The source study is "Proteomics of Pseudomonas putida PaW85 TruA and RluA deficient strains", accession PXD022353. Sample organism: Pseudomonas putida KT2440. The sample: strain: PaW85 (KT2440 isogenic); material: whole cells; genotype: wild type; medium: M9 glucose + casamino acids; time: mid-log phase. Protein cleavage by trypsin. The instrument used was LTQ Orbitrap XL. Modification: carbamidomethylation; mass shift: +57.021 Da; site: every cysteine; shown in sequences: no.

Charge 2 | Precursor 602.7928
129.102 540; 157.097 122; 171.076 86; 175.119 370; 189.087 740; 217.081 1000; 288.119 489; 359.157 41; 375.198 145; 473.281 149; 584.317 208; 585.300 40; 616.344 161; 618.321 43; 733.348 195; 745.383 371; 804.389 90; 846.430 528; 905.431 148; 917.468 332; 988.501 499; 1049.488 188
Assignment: SEAATEQLAER
Match confidence: 99%
Protein match: Chaperone SurA (surA, Q88QT4)
Location: 292-302
Organism: Pseudomonas putida
Observed mass: 1203.571 Da
Order not fixed by the main ion series: S1-E2, Q7-L8, A9-E10
Peak labels: y1 = 175.12 | a2 = 189.09 | b2 = 217.08 | b3 = 288.12 | b4 = 359.16 | y3 = 375.20 | y5 = 616.34 | y6 = 745.38 | y7 = 846.43 | y8 = 917.47 | y9 = 988.50